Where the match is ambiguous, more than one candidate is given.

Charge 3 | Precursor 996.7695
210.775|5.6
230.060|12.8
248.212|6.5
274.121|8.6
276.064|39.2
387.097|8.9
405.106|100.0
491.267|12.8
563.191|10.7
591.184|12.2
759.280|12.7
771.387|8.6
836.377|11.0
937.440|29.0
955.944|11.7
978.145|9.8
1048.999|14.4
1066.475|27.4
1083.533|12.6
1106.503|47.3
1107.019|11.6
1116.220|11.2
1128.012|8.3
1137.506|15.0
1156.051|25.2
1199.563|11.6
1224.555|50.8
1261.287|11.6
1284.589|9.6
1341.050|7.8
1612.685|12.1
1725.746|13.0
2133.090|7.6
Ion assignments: y4+ (491.267), y7+ +TED (836.377), y8+ +T (937.440), y9+ +E (1066.475), y10+ +A (1137.506), y11+ +S (1224.555), y14+ +EC(cam)V (1612.685), y15+ +I (1725.746), y17++ +GK (955.944), y19++ +SV (1048.999), y20++ +N(deam) (1106.503), y21++ +V (1156.051), y22++ +S (1199.563), b2+ +C(cam)D (276.064), b3+ +E (405.106), b4+ +W (591.184), b3-H2O+ (387.097), b6-H2O+ (759.280), a4+ (563.191), internal-WS (274.121)
Sequences that fit:
1. C(cam)DEWSVN(deam)SVGKIEC(cam)VSAETTEDC(cam)IAK (firm, 98%)
Modifications: carbamidomethylation on C1, deamidation on N7, carbamidomethylation on C14 and carbamidomethylation on C23
Formula: C122H194N32O49S3
Calculated mass: 2987.2835 Da
Precursor mass error: +1.1 ppm
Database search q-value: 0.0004
Taxon: Homo sapiens
Neutral mass: 2987.287 Da
Order not fixed by the main ion series: C1-D2, S8-V9, G10-K11, E13-V15, T20-D22, C23-K26

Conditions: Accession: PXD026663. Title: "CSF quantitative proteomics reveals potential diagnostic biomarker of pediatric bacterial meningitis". Origin (species): Homo sapiens. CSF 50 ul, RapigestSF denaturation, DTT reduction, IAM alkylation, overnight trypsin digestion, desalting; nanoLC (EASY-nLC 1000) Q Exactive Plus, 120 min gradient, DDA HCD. Sample details: material: cerebrospinal fluid. Digestion enzyme: trypsin. Multiply charged fragments may be listed at their singly charged m/z, since the data were charge-deconvoluted.